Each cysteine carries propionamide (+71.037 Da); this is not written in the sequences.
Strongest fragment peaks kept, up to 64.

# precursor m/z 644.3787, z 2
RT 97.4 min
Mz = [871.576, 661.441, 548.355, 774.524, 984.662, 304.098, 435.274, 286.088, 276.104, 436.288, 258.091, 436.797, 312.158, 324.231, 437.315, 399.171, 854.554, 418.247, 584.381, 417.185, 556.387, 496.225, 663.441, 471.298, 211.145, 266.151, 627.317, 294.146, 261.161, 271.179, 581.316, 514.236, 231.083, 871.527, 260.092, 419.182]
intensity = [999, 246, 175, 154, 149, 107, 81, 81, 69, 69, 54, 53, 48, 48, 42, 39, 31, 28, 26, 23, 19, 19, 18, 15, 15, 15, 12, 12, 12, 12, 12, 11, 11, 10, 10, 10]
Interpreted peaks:
  211.145 internal LP
  261.161 internal IF
  271.179 y2-NH3
  276.104 a2
  286.088 b2-H2O
  304.098 b2
  324.231 internal LPL
  399.171 b3-H2O
  417.185 b3
  418.247 y3-NH3
  435.274 y3
  436.288 y7++
  437.315 internal LPLI
  496.225 b4-H2O
  514.236 b4
  548.355 y4
  584.381 internal PLIIF
  627.317 b5
  661.441 y5
  774.524 y6
  854.554 y7-NH3
  871.576 y7
  984.662 y8
ID: ECLPLIIFLR
Confidence in the match: almost certain
Other contenders: -
Precursor mass error: +0.6 ppm
Matched intensity: 90%
Cleavages seen: 6 of 9
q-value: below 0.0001
From protein: Small ribosomal subunit protein eS4, X isoform (RPS4X, P62701)
Location: 40-49
Protein's organism: Homo sapiens

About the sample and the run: This one is from Homo sapiens. Protease used: trypsin. Data acquired on timsTOF Pro.